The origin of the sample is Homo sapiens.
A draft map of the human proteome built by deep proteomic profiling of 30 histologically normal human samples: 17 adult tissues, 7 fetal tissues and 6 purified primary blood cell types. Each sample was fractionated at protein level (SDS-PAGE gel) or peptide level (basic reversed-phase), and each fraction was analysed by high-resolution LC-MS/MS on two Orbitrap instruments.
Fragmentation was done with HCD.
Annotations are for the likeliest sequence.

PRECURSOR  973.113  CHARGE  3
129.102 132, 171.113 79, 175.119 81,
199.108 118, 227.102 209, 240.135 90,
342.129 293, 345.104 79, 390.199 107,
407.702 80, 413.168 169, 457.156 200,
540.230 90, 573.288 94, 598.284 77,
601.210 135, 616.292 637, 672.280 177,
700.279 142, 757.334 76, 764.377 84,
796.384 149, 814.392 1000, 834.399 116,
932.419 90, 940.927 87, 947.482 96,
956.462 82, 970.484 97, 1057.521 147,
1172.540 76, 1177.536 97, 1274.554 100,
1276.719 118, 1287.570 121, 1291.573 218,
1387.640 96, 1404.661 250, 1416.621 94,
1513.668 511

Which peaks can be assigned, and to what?
- 390.199: y4
- 616.292: y6
- 814.392: y8
- 407.702: y8(2+)
- 970.484: y10
- 1057.521: y11
- 1172.540: y12
- 1287.570: y13
- 1416.621: y14
- 1513.668: y15
- 757.334: y15(2+)
- 573.288: b5
- 834.399: b7
- 947.482: b8
- 1177.536: b10
- 1291.573: b11
- 1404.661: b12
- 129.102: y1-18
- 598.284: y6-18
- 796.384: y8-18
- 1274.554: b11-17
- 1387.640: b12-17
- 171.113: PT-28 internal
- 199.108: PT internal
- 227.102: PE internal
- 342.129: PED internal
- 345.104: DDN internal
- 413.168: PEDA internal
- 457.156: PEDD internal
- 540.230: PTPED internal
- 601.210: PEDDSG internal

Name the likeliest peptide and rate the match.
VSEKEFNLDDNIPEDDSGVPTPEDAGK
Certainty: 99%

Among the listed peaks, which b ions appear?
b5, b7, b8, b10, b11 and b12.